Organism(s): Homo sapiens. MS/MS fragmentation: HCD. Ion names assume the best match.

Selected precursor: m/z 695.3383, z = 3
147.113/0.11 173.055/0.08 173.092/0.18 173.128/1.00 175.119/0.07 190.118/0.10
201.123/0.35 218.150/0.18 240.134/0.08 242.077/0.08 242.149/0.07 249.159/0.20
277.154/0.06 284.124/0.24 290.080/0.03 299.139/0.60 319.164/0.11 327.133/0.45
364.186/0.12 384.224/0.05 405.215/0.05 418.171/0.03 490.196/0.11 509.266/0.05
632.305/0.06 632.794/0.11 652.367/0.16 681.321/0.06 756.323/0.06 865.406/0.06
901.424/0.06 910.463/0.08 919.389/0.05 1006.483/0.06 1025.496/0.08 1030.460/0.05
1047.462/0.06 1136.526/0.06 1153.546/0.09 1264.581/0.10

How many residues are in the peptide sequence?
17 residues in total.

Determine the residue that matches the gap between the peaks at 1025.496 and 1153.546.
The separation is 128.050, consistent with glutamine (Q) at residue mass 128.059.

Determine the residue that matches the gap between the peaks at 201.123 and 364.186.
Gap of 163.063 observed, consistent with residue mass 163.063 for tyrosine (Y).

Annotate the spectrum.
173.055: GD internal
173.128: a2
201.123: b2
218.150: y2
242.149: IQ internal
249.159: LY-CO internal
277.154: LY internal
299.139: YY-CO internal
327.133: YY internal
364.186: b3
405.215: y7(2+)
490.196: YYY internal
509.266: y4
632.305: y11-H2O(2+)
632.794: y11-NH3(2+)
681.321: y6
910.463: y8
1025.496: y9
1136.526: y10-NH3
1153.546: y10
1264.581: y11-NH3

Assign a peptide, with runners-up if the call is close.
SLYYYIQQDTKGDYQKA
Confidence in the match: firm